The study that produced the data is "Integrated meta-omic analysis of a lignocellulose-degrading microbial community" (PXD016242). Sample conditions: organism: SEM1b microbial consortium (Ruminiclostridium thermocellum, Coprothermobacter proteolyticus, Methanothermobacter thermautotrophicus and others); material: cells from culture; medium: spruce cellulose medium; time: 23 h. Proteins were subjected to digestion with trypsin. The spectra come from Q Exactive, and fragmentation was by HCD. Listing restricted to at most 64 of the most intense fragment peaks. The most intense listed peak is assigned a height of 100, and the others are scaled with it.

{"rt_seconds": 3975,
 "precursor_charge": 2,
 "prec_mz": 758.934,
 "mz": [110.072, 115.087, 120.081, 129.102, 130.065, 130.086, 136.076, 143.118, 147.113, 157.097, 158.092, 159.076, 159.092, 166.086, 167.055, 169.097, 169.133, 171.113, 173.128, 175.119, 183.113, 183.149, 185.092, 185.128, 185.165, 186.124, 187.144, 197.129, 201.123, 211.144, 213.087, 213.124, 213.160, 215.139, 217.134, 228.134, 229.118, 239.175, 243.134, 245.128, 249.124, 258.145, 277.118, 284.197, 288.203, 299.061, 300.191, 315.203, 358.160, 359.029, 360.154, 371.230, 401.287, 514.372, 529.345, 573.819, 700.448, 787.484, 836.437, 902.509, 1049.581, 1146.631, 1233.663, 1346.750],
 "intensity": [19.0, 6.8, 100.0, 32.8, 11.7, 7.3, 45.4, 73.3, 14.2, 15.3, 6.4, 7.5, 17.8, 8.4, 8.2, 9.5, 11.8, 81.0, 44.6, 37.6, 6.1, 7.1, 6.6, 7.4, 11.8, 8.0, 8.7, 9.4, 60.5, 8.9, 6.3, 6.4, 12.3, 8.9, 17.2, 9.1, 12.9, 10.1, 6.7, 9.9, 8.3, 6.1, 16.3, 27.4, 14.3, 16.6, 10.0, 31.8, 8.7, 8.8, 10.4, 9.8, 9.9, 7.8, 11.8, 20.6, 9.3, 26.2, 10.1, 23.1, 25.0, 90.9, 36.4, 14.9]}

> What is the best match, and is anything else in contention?
AVLSPFDSWLILR (confidence 99%)

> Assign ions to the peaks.
y1 175.119, y2 288.203, y3 401.287, y4 514.372, y5 700.448, y6 787.484, y7 902.509, y8 1049.581, y9 1146.631, y9 2+ 573.819, y10 1233.663, y11 1346.750, b2 171.113, b3 284.197, b4 371.230, y1-NH3 158.092, a2 143.118, internal SP-CO 157.097, internal LS-CO 173.128, internal LS-H2O 183.113, internal SP 185.092, internal VL-CO 185.165, internal LS 201.123, internal VL 213.160, internal PF-CO 217.134, internal PF 245.128, internal VLS 300.191, internal PFD 360.154, imm F 120.081, imm W 159.092

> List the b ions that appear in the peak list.
b2, b3 and b4.

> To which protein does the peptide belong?
Cys/Met metabolism pyridoxal-phosphate-dependent protein (Cthe_2799, A3DJ69, Acetivibrio thermocellus), residues 237 to 249.